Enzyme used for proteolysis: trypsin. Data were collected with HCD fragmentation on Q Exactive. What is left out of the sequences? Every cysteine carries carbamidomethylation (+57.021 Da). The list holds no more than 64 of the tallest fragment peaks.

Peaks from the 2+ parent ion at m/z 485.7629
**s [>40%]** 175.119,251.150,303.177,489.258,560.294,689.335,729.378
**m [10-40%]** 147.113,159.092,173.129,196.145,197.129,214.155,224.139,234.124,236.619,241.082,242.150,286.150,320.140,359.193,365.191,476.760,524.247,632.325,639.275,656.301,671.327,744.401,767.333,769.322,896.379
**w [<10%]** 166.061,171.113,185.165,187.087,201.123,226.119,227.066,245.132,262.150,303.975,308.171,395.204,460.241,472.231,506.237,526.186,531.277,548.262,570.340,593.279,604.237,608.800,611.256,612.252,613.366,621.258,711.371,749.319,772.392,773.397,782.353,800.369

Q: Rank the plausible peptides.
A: QLPTATPDK
Assignment confidence: 0.99

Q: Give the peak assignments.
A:
| m/z | ion |
|---|---|
| 147.11 | y1+ |
| 214.16 | a2+ |
| 224.14 | b2-H2O+ |
| 242.15 | b2+ |
| 359.19 | y3+ |
| 365.19 | y7++ |
| 460.24 | y4+ |
| 476.76 | parent-H2O++ |
| 531.28 | y5+ |
| 632.33 | y6+ |
| 711.37 | y7-H2O+ |
| 729.38 | y7+ |
Likely also present: LHGSEDQEAWQR (3+, m/z 485.89): y1+ 175.12, b2+ 251.15, y2+ 303.18, b3+ 308.17, b4+ 395.20, y3+ 489.26, b5+ 524.25, y4+ 560.29, b6+ 639.28, y5+ 689.34, b7+ 767.33, b8+ 896.38